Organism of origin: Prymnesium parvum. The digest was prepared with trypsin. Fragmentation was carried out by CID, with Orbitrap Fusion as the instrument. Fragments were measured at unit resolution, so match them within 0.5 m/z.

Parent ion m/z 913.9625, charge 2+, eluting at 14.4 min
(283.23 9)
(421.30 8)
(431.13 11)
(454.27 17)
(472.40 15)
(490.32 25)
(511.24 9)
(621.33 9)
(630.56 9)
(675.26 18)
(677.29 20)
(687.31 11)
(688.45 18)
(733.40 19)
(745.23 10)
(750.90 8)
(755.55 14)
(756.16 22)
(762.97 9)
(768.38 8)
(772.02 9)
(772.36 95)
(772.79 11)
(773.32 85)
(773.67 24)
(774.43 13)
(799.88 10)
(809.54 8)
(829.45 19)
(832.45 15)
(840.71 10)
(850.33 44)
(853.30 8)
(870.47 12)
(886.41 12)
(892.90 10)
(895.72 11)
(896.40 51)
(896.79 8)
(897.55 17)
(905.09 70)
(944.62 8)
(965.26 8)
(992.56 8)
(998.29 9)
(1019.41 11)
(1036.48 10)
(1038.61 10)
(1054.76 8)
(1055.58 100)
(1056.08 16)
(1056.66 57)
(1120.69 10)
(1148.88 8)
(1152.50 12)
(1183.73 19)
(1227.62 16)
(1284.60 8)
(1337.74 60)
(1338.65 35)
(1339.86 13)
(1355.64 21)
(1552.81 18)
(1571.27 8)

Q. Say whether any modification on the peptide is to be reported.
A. No modification to report.

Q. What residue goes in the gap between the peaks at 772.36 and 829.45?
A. It works out to 57.09, which fits glycine (G) (residue mass 57.02).

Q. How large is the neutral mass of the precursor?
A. Neutral mass: 1825.910 Da; formula: (m/z − 1.00728) × 2.

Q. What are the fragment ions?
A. 454.27 is b4-H2O+ | 472.40 is b4+ | 490.32 is y4+ | 772.36 is b8+ | 799.88 is y16++ | 829.45 is b9+ | 850.33 is y17++ | 905.09 is parent-H2O++ | 1036.48 is b11-H2O+ | 1054.76 is b11+ | 1055.58 is y10+ | 1227.62 is y12+ | 1284.60 is y13+ | 1337.74 is b14+ | 1338.65 is b14+ isotope | 1355.64 is y14+ | 1552.81 is b16+

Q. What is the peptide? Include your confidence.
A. KTLEAGGDGPKPADNTQK [very strong, 99%]

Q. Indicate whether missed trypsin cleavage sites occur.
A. Missed after K1; count 1.

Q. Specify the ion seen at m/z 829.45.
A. The signal at m/z 829.45 corresponds to b9+, namely the first 9 residues (KTLEAGGDG), charge 1+.